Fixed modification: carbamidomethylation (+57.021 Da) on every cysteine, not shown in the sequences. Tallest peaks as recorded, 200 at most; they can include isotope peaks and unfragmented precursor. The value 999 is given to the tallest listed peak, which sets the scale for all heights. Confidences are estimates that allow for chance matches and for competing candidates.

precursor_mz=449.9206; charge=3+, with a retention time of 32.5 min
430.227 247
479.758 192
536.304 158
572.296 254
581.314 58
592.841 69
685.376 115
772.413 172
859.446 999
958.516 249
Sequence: SWIWSKAVSVGK (outside chance, 35%); or another sequence or form (favoured, 65%)
Neutral mass: 1346.740 Da
Peak identities: b7 at 859.446 | b7^2+ at 430.227 | b8 at 958.516 | b8^2+ at 479.758

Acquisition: Species of origin: Arabidopsis thaliana. Conditions of this sample: strain: Col-0; time: 2.5 weeks growth; medium: soil, 16 hour photoperiod. The proteins had been digested by trypsin. Measurements were performed with Q Exactive as the instrument.